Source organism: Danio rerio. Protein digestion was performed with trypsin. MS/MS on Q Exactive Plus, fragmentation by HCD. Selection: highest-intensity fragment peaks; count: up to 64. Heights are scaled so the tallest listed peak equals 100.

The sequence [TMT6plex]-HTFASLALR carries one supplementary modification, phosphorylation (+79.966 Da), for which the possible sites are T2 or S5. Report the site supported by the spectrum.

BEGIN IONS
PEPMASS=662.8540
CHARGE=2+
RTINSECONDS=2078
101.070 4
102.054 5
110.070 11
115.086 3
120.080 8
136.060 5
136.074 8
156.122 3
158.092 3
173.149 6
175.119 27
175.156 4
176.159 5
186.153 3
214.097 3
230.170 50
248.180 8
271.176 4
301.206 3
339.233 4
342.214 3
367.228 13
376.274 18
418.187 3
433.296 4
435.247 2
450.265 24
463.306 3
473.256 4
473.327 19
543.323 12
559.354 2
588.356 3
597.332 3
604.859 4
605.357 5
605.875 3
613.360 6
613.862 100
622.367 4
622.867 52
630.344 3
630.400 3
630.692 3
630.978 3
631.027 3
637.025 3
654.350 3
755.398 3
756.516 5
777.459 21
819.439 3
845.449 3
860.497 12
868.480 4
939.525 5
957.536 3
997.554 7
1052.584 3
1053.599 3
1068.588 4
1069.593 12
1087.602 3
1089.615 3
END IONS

Assigned site T2: [TMT6plex]-HT[Phospho]FASLALR. When tested against y5 at 559.354 and y7 at 777.459, the placement at T2 holds and the placement at S5 does not.

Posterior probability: 99%
Peak identities:
- 175.119: y1
- 559.354: y5
- 777.459: y7
- 367.228: b1
- 158.092: y1-NH3
- 271.176: y2-NH3
- 342.214: y3-NH3
- 613.360: y6-NH3
- 860.497: y8-H3PO4
- 450.265: b2-H3PO4
- 597.332: b3-H3PO4
- 755.398: b5-H3PO4
- 418.187: b5-H2O^2
- 868.480: b6-H3PO4
- 939.525: b7-H3PO4
- 339.233: a1
- 613.862: prec-H3PO4^2
- 110.070: immonium H
- 120.080: immonium F
- 230.170: tag ion